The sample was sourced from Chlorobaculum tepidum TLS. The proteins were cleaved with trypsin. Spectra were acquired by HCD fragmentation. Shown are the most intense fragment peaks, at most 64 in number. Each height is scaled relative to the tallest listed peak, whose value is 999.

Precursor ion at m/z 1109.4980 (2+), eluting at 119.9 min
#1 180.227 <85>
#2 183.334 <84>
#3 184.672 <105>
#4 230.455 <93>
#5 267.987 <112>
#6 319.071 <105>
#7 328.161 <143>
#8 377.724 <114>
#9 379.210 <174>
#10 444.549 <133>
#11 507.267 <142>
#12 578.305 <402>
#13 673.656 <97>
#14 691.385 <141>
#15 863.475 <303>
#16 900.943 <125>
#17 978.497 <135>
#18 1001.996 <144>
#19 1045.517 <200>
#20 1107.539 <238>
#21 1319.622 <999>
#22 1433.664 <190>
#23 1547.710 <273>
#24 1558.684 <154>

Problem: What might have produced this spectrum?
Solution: YVNFM[Oxidation]NNPDEDTAIAQFGR - 0.99

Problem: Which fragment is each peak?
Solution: [(379.21, "y3 +FGR"), (507.27, "y4 +Q"), (578.31, "y5 +A"), (691.39, "y6 +I"), (863.48, "y8 +TA"), (978.50, "y9 +D"), (1107.54, "y10 +E"), (1319.62, "y12 +PD"), (1433.66, "y13 +N"), (1547.71, "y14 +N")]

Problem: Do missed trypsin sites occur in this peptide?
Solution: No missed cleavages.